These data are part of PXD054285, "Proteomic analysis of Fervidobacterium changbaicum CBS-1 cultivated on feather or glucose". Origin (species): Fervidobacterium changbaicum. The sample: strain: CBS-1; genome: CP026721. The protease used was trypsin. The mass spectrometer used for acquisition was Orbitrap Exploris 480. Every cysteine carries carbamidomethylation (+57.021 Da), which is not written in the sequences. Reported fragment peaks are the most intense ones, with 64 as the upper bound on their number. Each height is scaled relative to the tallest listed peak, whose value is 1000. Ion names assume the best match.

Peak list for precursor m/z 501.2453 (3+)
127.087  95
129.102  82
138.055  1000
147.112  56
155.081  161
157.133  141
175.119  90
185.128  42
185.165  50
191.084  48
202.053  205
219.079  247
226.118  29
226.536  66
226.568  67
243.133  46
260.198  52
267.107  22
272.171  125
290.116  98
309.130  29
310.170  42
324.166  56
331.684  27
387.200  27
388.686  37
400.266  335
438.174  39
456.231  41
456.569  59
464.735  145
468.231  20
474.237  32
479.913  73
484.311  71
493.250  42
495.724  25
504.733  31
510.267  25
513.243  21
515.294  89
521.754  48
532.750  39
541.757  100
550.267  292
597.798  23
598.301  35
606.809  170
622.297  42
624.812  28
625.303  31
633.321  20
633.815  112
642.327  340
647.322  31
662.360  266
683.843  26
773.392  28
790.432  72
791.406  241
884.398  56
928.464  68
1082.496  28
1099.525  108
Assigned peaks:
175.119 y1 +R
272.171 y2 +P
400.266 y3 +K
515.294 y4 +D
662.360 y5 +F
331.684 y5(2+)
791.406 y6 +E
928.464 y7 +H
464.735 y7(2+)
521.754 y8(2+) +N
1099.525 y9 +G
550.267 y9(2+)
606.809 y10(2+) +I
642.327 y11(2+) +A
219.079 b2 +AM[Oxidation]
290.116 b3 +A
773.392 y6-H2O
387.200 y6-H2O(2+)
513.243 y8-NH3(2+)
1082.496 y9-NH3
541.757 y9-NH3(2+)
597.798 y10-H2O(2+)
598.301 y10-NH3(2+)
633.321 y11-H2O(2+)
633.815 y11-NH3(2+)
155.081 b2-CH4SO
226.118 b3-CH4SO
510.267 b6-CH4SO
647.322 b7-CH4SO
191.084 a2
479.913 prec-CH4SO(3+)
157.133 internal AI-CO
185.128 internal AI
267.107 internal HE
309.130 internal GNH
438.174 internal GNHE
Sequence: AM[Oxidation]AIGNHEFDKPR
How sure: 99%
Close rivals: none close
Chemical formula: C64H100N20O20S
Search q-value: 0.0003